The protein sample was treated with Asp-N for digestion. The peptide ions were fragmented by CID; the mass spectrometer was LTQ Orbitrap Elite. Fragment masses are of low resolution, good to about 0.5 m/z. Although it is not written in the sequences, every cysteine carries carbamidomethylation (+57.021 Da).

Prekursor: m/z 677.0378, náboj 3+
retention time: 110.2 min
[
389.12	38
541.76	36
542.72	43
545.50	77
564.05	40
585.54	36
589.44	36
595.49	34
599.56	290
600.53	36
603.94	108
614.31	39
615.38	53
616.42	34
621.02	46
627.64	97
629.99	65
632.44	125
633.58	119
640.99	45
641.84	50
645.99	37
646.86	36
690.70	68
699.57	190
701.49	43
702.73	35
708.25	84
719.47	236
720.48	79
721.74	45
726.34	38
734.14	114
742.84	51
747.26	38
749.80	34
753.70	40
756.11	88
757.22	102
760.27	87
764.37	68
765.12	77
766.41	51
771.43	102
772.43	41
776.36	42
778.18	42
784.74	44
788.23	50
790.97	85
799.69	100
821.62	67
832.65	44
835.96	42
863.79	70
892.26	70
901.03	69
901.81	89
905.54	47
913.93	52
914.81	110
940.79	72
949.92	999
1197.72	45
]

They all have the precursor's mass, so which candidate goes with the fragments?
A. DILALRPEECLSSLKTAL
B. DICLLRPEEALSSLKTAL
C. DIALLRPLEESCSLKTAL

Option: B; peptide: DICLLRPEEALSSLKTAL. b and y ions matched: 13 for A, 20 for B and 10 for C.

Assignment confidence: firm
Matched peaks:
545.50  y5
632.44  y6
719.47  y7
832.65  y8
629.99  y12^2+
708.25  y13^2+
901.03  y16^2+
389.12  b3
771.43  b6
564.05  b9^2+
1197.72  b10
599.56  b10^2+
699.57  b12^2+
799.69  b14^2+
949.92  b17^2+
701.49  y7-H2O
734.14  b13-H2O^2+
720.48  y7 13C
772.43  b6 13C